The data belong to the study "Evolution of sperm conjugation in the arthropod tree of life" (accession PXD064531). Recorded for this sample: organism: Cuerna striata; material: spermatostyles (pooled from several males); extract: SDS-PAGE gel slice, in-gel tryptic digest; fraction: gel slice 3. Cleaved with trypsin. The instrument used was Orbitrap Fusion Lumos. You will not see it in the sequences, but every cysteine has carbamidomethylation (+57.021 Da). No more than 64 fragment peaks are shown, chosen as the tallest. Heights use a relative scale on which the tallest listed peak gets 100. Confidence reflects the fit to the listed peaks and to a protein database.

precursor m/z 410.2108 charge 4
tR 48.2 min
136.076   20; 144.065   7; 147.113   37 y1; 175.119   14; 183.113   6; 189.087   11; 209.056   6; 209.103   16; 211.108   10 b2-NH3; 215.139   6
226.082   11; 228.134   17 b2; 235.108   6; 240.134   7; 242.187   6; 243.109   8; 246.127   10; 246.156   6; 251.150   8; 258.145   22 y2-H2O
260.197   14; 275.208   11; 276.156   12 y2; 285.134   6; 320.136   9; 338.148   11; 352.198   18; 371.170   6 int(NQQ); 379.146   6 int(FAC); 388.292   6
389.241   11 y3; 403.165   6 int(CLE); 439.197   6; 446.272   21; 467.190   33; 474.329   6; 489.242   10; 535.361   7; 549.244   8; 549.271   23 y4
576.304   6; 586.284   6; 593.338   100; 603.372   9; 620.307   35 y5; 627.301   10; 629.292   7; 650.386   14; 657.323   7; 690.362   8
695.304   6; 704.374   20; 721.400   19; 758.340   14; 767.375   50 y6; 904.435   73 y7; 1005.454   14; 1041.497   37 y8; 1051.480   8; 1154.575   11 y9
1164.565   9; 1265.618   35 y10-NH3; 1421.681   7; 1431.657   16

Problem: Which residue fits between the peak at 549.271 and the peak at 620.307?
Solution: With a residue mass of 71.037, alanine (A) matches the gap of 71.036.

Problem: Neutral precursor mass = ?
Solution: 1636.814 Da, obtained as 4 × (m/z − 1.00728).

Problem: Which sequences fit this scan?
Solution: {"INQQLHHFACLEK": "firm"}
Probable co-eluting peptide: HAEEIDFLKK [z=3] - b2 209.103, y2 275.208, b3 338.148, y3 388.292, b4 467.190, y4 535.361, y5 650.386, b6 695.304